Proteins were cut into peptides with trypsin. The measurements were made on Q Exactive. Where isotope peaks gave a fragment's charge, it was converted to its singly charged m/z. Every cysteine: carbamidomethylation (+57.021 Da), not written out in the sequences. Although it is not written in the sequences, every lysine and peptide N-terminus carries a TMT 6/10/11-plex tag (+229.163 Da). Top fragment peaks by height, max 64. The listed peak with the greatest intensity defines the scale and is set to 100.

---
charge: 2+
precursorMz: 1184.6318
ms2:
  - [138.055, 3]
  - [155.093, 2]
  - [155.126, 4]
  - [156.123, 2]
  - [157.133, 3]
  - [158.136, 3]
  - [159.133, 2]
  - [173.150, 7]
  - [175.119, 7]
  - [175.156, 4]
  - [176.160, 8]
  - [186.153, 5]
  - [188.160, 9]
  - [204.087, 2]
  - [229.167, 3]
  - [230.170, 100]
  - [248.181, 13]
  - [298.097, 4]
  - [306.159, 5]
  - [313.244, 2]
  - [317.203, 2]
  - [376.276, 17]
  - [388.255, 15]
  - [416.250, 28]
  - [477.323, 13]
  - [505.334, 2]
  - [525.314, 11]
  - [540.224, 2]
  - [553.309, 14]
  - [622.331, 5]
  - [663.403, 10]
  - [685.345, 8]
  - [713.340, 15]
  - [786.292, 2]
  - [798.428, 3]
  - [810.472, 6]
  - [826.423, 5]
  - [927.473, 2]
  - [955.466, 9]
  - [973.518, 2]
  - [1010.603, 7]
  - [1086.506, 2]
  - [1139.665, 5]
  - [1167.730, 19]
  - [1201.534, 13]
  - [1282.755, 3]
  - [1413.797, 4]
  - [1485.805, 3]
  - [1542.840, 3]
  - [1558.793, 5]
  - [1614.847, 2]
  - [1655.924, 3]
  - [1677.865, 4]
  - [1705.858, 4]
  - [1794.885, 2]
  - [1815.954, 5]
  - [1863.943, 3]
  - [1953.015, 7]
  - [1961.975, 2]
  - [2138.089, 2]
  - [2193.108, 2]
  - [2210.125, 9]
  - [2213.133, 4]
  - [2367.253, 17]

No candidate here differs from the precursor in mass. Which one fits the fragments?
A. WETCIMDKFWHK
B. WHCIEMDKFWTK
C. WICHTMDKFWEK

B
Matched b and y ions per candidate: 3 for A, 20 for B and 8 for C.

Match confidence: very strong, 99%
Peak labels:
230.170 cleaved tag
298.097 internal-HC
376.276 y1
388.255 a1
416.250 b1
477.323 y2
505.334 internal-KF
525.314 a2
540.224 internal-HCIE
553.309 b2
663.403 y3
685.345 a3
713.340 b3
798.428 a4
810.472 y4
826.423 b4
927.473 a5
955.466 b5
1086.506 b6
1167.730 y5
1201.534 b7
1282.755 y6
1413.797 y7
1542.840 y8
1558.793 b8
1655.924 y9
1677.865 a9
1705.858 b9
1815.954 y10
1953.015 y11